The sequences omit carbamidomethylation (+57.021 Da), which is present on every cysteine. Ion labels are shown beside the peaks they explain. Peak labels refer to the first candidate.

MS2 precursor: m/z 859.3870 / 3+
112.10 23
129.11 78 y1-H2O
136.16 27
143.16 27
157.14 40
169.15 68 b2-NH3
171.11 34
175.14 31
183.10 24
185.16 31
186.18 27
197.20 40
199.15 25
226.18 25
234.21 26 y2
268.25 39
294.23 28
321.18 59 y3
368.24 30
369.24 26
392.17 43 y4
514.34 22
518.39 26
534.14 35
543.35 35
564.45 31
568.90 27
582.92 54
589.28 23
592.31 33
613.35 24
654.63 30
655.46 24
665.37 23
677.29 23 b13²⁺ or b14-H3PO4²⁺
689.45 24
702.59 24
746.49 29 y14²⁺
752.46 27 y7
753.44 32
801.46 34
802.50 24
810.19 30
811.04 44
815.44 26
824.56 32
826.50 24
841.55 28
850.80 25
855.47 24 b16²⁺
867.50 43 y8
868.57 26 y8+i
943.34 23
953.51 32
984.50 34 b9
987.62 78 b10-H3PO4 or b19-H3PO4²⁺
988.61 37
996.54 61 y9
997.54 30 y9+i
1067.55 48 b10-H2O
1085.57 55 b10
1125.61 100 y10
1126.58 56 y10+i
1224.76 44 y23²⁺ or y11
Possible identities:
* KGSIS[Phospho]STQDTPVAVEEDCSLASSK, 35%
* KGSISS[Phospho]TQDTPVAVEEDCSLASSK, 25%
* KGS[Phospho]ISSTQDTPVAVEEDCSLASSK, 20%
* KGSISST[Phospho]QDTPVAVEEDCSLASSK, 15%
Localization is not certain.
Source protein: Membrane-associated phosphatidylinositol transfer protein 3 (PITPNM3, Q9BZ71)
Protein positions: 293-316
Species: Homo sapiens
Measured neutral mass: 2575.139 Da

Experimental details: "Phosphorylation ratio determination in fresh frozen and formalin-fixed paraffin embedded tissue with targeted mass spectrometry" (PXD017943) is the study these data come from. Species of origin: Homo sapiens. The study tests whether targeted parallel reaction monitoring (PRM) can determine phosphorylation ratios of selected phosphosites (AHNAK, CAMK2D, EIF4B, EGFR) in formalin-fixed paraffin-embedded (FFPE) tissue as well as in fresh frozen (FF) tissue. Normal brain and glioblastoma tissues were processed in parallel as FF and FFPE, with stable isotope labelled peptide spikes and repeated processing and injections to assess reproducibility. The peptides were measured on Orbitrap Fusion Lumos. Expect fragment mass errors of up to 0.5 m/z.